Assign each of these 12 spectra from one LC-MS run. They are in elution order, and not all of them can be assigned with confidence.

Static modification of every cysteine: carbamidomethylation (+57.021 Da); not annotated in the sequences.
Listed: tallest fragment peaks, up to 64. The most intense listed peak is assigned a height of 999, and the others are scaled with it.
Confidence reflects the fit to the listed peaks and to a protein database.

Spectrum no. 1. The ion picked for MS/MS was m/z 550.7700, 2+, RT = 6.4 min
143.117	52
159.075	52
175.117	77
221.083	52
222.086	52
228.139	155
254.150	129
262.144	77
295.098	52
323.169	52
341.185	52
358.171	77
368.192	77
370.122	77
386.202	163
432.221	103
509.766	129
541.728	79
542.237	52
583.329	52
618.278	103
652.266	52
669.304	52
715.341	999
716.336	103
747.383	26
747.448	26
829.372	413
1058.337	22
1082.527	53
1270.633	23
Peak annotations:
y1 +R 175.117
y4 +GAE 432.221
y6 +GE 618.278
y7 +P 715.341
y7²⁺ 358.171
y8 +N 829.372
b2 +GT 159.075
b4 +IN 386.202
b7 +PGE 669.304
b3-H2O 254.150
b4-H2O 368.192
Suggested sequence: GTINPGEGAER
Confidence in the match: confident
Theoretical neutral mass: 1099.5258 Da
Bond coverage: 6 of 10
Order taken from the database: G1-T2, G6-E7, G8-E10

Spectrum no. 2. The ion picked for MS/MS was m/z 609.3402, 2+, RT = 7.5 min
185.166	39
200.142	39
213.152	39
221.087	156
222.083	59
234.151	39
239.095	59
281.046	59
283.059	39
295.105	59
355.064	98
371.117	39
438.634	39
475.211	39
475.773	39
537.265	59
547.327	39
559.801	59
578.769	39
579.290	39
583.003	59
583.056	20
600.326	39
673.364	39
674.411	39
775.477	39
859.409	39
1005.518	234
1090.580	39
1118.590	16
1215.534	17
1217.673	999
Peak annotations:
y6 674.411
y7 +T 775.477
y9 +DD 1005.518
y10 +I 1118.590
y10²⁺ 559.801
a2 185.166
parent-H2O²⁺ 600.326
Suggested sequence: VIDDTKANLTK
Confidence in the match: fairly confident
Theoretical neutral mass: 1216.6663 Da
Bond coverage: 4 of 10
Order taken from the database: K6-K11

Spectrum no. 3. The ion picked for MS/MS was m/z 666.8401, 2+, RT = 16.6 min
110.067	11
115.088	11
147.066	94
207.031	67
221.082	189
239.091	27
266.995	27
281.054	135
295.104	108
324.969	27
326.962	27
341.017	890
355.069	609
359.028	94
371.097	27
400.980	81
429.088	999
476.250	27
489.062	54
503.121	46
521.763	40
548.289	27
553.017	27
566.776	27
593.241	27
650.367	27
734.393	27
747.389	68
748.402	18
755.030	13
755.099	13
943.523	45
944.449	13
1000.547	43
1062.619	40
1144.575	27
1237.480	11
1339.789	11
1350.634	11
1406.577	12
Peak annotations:
y4 476.250
y7 +SLA 747.389
y9 +PV 943.523
y10 +G 1000.547
y12 +GS 1144.575
Suggested sequence: TSGSGPVSLADVSR
Confidence in the match: fairly confident
Theoretical neutral mass: 1331.6681 Da
Bond coverage: 5 of 13
Order taken from the database: T1-S2, G3-S4, P6-V7, S8-A10, D11-R14

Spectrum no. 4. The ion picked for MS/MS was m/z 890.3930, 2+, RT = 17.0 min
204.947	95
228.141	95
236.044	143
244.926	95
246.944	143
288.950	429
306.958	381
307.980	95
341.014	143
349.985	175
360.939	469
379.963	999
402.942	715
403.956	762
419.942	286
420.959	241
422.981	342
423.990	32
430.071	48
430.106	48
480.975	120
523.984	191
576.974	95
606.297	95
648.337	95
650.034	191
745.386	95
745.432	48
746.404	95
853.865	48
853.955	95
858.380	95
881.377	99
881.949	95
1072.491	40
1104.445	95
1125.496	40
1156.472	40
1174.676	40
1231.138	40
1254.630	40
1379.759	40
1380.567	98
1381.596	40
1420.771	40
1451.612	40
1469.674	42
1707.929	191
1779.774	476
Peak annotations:
y5 606.297
y7 +HD 858.380
y9 +DM 1104.445
y11 +FE 1380.567
b10-H2O 1156.472
parent-H2O²⁺ 881.377
parent 1779.774
Suggested sequence: INTAFEDMHDGTCIR
Confidence in the match: fairly confident
Theoretical neutral mass: 1778.7716 Da
Bond coverage: 4 of 14
Order taken from the database: I1-A4, F5-E6, D7-M8, H9-D10, G11-R15

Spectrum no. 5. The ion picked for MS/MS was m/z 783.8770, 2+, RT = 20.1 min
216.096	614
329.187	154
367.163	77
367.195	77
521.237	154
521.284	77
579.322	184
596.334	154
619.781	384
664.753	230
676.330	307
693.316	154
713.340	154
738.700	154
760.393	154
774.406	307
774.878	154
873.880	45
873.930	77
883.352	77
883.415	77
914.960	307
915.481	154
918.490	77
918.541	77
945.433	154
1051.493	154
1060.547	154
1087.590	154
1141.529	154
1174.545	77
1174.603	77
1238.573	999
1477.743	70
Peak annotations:
y10 1141.529
y11 +P 1238.573
y11²⁺ 619.781
y12²⁺ +L 676.330
b2 +SQ 216.096
b3 +L 329.187
b6 +PGI 596.334
y6-CH4SO 693.316
b6-NH3 579.322
parent-H2O²⁺ 774.878
Suggested sequence: SQLPGIVDDYM(+15.99)QGK
Confidence in the match: fairly confident
Theoretical neutral mass: 1565.7396 Da
Bond coverage: 4 of 13
Order taken from the database: S1-Q2, G5-I6, V7-K14

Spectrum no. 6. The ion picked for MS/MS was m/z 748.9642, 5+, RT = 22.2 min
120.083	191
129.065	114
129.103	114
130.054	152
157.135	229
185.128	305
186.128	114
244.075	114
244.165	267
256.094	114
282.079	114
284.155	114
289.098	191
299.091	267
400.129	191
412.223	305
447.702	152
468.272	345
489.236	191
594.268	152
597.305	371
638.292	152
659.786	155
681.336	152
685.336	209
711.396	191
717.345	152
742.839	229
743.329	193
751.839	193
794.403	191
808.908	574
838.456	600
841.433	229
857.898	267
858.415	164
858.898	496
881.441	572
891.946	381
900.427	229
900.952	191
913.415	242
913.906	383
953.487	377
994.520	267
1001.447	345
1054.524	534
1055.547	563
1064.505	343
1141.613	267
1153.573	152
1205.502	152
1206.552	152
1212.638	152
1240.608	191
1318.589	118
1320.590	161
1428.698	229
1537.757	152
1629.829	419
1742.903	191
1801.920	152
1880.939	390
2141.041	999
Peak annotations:
y4 468.272
y5 +E 597.305
y7 +QL 838.456
y8 +D 953.487
y9 +T 1054.524
y10 +V 1153.573
y11 +S 1240.608
y12²⁺ +E 685.336
y15²⁺ +CQG 857.898
b2 +LA 185.128
y16-NH3²⁺ 913.415
b18-NH3²⁺ 891.946
b19-H2O 1880.939
a2 157.135
Suggested sequence: LAIPGTHNSAACHTALPSVQCQGESVTDQLEHGVR
Confidence in the match: fairly confident
Theoretical neutral mass: 3739.7795 Da
Bond coverage: 10 of 34
Order taken from the database: L1-A2, I3-Q20, C21-G23, Q29-L30, H32-R35

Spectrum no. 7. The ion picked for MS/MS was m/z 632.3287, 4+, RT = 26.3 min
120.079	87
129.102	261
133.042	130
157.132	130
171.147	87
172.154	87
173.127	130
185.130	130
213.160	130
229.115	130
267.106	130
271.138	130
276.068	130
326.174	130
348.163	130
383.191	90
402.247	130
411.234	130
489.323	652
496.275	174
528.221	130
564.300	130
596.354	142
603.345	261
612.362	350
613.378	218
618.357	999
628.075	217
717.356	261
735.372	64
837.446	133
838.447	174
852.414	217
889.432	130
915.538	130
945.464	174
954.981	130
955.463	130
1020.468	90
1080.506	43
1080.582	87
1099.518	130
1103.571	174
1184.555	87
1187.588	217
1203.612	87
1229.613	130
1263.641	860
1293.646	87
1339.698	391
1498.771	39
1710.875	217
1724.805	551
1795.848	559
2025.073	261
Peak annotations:
y4 489.323
y5 +E 618.357
y10 1103.571
y12 +HV 1339.698
y15 +EIE 1710.875
b6 717.356
b8 +VE 945.464
b10 +IE 1187.588
b15 1724.805
b16 +A 1795.848
b17²⁺ +L 954.981
y1-H2O 129.102
b16-H2O²⁺ 889.432
parent-NH3⁴⁺ 628.075
parent²⁺ 1263.641
internal AL-CO 157.132
internal AL 185.130
internal VL 213.160
imm C(cam) 133.042
Suggested sequence: KCDVLTVEIEHVDADALESVRK
Confidence in the match: fairly confident
Theoretical neutral mass: 2525.2796 Da
Bond coverage: 9 of 21
Order taken from the database: K1-T6, I9-E10, H11-V12, D13-D15, S19-K22

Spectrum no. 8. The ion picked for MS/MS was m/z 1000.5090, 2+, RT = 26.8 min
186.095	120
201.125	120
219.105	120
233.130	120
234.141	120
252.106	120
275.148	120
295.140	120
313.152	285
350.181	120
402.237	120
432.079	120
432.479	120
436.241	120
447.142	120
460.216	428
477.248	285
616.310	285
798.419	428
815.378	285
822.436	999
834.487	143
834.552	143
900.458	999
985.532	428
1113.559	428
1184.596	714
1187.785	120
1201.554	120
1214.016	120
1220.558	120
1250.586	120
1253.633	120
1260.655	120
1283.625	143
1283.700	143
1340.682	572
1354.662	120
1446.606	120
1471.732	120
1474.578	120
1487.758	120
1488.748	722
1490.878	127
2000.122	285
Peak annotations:
y4 436.241
y8 822.436
y10 +QY 1113.559
y11 +A 1184.596
y13 +GV 1340.682
y14 +F 1487.758
y17²⁺ +PSQ 900.458
b2 +SL 201.125
b8-H2O 798.419
internal PSQ-H2O 295.140
internal PSQ 313.152
internal PSQF 460.216
internal PSQFGV 616.310
Suggested sequence: SLPSQFGVAQYPAFASTTK
Confidence in the match: fairly confident
Theoretical neutral mass: 1999.0051 Da
Bond coverage: 7 of 18
Order taken from the database: S1-L2, P3-Q5, G7-V8, Q10-Y11, P12-A15, S16-K19

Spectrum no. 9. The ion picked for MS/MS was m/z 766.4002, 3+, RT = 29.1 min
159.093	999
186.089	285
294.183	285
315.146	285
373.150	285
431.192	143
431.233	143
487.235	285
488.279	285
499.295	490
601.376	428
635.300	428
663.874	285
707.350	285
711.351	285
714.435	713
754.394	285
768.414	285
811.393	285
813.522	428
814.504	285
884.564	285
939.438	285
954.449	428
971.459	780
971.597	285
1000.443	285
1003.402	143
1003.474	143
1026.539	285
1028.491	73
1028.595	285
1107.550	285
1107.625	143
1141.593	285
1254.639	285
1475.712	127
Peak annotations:
y4 488.279
y5 +I 601.376
y7 +VL 813.522
y8 +A 884.564
y9 +S 971.597
y10 +G 1028.595
y13²⁺ +PNS 663.874
b3 +DAW 373.150
b10 971.459
b13²⁺ +PNS 635.300
b21²⁺ 1026.539
b7-NH3 711.351
b10-NH3 954.449
internal GGA 186.089
imm W 159.093
Suggested sequence: DAWIKGGAGDPNSGSAVLIELAR
Confidence in the match: fairly confident
Theoretical neutral mass: 2296.1812 Da
Bond coverage: 9 of 22
Order taken from the database: D1-W3, I4-D10, P11-S13, V17-L18, E20-L21, A22-R23

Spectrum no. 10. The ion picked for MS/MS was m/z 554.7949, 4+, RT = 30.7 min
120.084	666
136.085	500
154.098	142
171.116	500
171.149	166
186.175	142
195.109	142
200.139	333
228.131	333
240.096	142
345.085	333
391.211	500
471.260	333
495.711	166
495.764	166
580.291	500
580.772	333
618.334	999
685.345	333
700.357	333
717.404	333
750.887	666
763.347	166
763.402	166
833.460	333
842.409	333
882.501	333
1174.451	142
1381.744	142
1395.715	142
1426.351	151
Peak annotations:
y9²⁺ 580.291
b4 471.260
b5 +F 618.334
b6 +V 717.404
y11-NH3²⁺ 685.345
b6-NH3 700.357
imm F 120.084
Suggested sequence: DKLNFVLNLYYLDQDKSK
Confidence in the match: tentative

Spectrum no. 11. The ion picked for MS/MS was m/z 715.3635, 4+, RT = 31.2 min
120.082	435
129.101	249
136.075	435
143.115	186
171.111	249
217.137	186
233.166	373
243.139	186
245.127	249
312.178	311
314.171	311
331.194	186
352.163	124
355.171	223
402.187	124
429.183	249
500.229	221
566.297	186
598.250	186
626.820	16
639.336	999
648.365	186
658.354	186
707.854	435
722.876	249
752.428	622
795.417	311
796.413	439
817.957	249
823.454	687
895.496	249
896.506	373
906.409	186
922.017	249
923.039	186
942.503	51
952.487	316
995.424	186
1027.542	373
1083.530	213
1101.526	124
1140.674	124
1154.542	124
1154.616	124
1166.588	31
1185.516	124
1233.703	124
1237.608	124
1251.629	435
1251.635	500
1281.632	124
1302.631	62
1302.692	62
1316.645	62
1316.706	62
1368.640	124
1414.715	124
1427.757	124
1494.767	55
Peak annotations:
y2 +HR 312.178
y6 639.336
y7 +L 752.428
y8 +A 823.454
y9 +E 952.487
y10 +M 1083.530
y12 +PA 1251.629
y13 +Y 1414.715
y13²⁺ 707.854
y21³⁺ 796.413
b12²⁺ 722.876
b13-H2O²⁺ 795.417
internal PF 245.127
internal EAL 314.171
internal PAME 429.183
imm F 120.082
imm Y 136.075
Suggested sequence: NPFIKFPEQETLYPAMEALGNGVHR
Confidence in the match: fairly confident
Theoretical neutral mass: 2857.4221 Da
Bond coverage: 9 of 24
Order taken from the database: N1-I4, K5-L12, P14-A15, G20-V23, H24-R25

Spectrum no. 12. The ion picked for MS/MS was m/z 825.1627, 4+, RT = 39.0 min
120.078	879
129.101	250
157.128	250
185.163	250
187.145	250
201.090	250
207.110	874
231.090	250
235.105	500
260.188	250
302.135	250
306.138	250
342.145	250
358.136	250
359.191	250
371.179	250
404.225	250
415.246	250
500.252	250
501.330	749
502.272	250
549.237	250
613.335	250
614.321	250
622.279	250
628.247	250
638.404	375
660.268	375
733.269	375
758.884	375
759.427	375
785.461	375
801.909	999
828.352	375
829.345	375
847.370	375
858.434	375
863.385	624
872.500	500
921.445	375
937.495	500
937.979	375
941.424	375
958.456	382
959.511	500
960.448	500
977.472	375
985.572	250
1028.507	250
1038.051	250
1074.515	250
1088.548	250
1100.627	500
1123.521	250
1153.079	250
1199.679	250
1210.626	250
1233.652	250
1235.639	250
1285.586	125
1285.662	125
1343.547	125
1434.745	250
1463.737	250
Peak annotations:
y3²⁺ +LLK 187.145
y4 +Q 501.330
y5 +H 638.404
y6 +F 785.461
y7 +S 872.500
y8 +L 985.572
y9 +D 1100.627
y10 +V 1199.679
y14²⁺ 801.909
y17²⁺ +SAL 937.495
b2 +SF 235.105
b5 +ANE 549.237
b8 +NSL 863.385
b10 +LF 1123.521
y1-H2O 129.101
y19-H2O²⁺ 1028.507
y21-NH3²⁺ 1153.079
b7-NH3 733.269
b9-H2O 958.456
a2 207.110
internal TEA 302.135
internal NEN 358.136
internal SALS 359.191
imm F 120.078
Suggested sequence: SFANENSLLFTEASALSSDNVDLSFHQLLK
Confidence in the match: fairly confident
Theoretical neutral mass: 3296.6201 Da
Bond coverage: 14 of 29
Order taken from the database: S1-F2, A3-E5, N6-L8, L9-F10, T11-A13, S14-L16, S17-N20, L28-K30

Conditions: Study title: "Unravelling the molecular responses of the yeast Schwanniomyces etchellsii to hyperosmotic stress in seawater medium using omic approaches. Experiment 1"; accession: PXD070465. Cells lysed, protein cleaned on 1D SDS-PAGE gel, trypsin digestion; nanoLC C18, 45 min gradient, TripleTOF 6600plus in SWATH mode, spectral library from gel slices. Conditions of this sample: organism: Schwanniomyces etchellsii; strain: CECT 11406; material: yeast cells. Proteins were proteolysed with trypsin. Mass spectrometer: TripleTOF 6600+.